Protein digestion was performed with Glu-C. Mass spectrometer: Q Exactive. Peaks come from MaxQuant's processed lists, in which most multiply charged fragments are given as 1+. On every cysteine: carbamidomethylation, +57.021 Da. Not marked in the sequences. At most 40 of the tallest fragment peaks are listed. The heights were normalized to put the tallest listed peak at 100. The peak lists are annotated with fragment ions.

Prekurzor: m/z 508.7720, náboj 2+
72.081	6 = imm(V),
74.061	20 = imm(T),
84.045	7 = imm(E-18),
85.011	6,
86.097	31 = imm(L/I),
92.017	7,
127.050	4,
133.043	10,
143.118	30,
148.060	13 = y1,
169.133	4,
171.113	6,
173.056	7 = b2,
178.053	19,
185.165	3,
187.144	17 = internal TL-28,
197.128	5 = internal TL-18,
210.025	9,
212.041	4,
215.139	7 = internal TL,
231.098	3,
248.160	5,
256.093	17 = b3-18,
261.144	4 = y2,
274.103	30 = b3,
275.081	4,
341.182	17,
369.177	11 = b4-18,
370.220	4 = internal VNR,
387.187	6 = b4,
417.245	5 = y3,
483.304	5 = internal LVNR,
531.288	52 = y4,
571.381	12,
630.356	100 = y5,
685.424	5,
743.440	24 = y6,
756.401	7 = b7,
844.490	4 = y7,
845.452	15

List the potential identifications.
GDTLVNRIE (99%)

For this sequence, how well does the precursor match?
By calculation the m/z is 508.7722, which means an error of -0.4 ppm.